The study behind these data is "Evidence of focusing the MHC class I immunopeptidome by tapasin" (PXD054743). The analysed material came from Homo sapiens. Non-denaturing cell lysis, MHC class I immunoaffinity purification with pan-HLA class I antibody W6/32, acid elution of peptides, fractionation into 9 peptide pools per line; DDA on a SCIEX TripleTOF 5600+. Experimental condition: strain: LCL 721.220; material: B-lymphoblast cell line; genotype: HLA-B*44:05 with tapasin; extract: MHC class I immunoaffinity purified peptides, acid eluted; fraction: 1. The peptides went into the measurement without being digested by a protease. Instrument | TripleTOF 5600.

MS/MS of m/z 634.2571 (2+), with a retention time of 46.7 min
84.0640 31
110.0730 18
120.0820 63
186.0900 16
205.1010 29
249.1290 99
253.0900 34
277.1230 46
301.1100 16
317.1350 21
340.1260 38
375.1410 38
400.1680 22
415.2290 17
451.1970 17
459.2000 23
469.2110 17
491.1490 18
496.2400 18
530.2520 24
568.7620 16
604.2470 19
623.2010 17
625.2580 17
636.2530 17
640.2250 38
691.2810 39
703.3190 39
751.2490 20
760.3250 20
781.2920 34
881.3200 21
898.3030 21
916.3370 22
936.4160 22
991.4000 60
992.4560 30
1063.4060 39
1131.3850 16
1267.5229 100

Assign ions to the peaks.
immonium H = 110.0730 | immonium F = 120.0820 | y1 = 205.1010 | b2 = 277.1230 | SHD internal = 340.1260 | y4 = 604.2470 | parent-H2O++ = 625.2580 | y5 = 691.2810 | b8 = 916.3370 | y8 = 991.4000 | b9 = 1063.4060

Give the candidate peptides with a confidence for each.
{"FENDASHDFW": 0.99}

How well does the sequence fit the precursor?
Referenced to the computed m/z of 634.2544, the error is +4.3 ppm.

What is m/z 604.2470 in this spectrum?
Assignment for m/z 604.2470: y4, i.e. the last 4 residues (HDFW), charge 1+.

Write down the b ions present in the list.
b2, b8 and b9.